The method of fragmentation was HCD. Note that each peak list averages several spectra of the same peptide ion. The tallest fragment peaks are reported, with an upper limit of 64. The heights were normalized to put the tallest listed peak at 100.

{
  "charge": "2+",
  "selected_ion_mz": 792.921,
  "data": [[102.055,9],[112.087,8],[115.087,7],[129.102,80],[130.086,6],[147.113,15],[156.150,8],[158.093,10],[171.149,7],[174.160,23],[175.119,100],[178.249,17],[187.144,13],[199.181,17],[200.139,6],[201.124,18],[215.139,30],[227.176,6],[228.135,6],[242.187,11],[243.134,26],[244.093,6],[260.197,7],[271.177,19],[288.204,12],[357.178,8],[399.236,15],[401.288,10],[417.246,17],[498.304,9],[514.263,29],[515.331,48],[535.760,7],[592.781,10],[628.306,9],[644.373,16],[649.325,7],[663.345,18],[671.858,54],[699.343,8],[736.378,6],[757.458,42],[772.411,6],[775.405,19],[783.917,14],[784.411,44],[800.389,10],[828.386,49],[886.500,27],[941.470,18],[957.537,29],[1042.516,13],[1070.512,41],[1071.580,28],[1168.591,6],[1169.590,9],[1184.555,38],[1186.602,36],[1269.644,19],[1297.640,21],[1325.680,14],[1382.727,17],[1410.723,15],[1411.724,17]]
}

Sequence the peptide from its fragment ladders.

Taking the precursor at m/z 792.921 with its charge of 2+, we get a neutral mass of 1583.827 Da.

y series | from C-terminus | start H2O + H+ (19.018):
y1 175.119: +156.101 = R
y2 288.204: +113.085 = L/I
y3 401.288: +113.084 = L/I
y4 515.331: +114.043 = N
y5 644.373: +129.042 = E
y6 757.458: +113.085 = L/I
y7 886.500: +129.042 = E
y8 957.537: +71.037 = A
y9 1071.580: +114.043 = N
y10 1186.602: +115.022 = D
From the final y ion to the full peptide (MH+): 398.23 = a gap (residues unknown)

The b ladder begins at 1.007 (a proton) and is read from the N-terminus:
b2 243.134: +242.127 = a gap that fits E + L/I, or K + N (order open)
b3 399.236: +156.102 = R
b4 514.263: +115.027 = D
b5 628.306: +114.043 = N
b6 699.343: +71.037 = A
b7 828.386: +129.043 = E
b8 941.470: +113.084 = L/I
b9 1070.512: +129.042 = E
b10 1184.555: +114.043 = N
b11 1297.640: +113.085 = L/I
b12 1410.723: +113.083 = L/I
What remains between the final b ion and the whole peptide (MH+, less water)? 156.10 = R

Combined: [242.127]RDNAELENLLR. These steps give only the mass of each gap. I and L are not distinguished.

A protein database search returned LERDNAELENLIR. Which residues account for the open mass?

- LE: calculated 242.127, observed 242.127
Its calculated mass is 1583.827 Da, and the precursor gives 1583.827.

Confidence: 99%
Peak labels: immonium E 102.06, immonium R-NH3 112.09, y1-NH3 158.09, y1 175.12, LI-CO internal 199.18, NL-CO internal 200.14, a2 215.14, LI internal 227.18, NL internal 228.14, b2 243.13, EN internal 244.09, y2-NH3 271.18, y2 288.20, LEN internal 357.18, b3 399.24, y3 401.29, y4-NH3 498.30, b4 514.26, y4 515.33, b9^2+ 535.76, b10^2+ 592.78, b5 628.31, y5 644.37, b11^2+ 649.33, y11-NH3^2+ 663.35, y11^2+ 671.86, b6 699.34, y12^2+ 736.38, y6 757.46, precursor-H2O^2+ 783.92, precursor-NH3^2+ 784.41, a7 800.39, b7 828.39, y7 886.50, b8 941.47, y8 957.54, a9 1042.52, b9 1070.51, y9 1071.58, y10-H2O 1168.59, y10-NH3 1169.59, b10 1184.56, y10 1186.60, a11 1269.64, b11 1297.64, y11-NH3 1325.68, a12 1382.73, b12 1410.72, b12 iso1 1411.72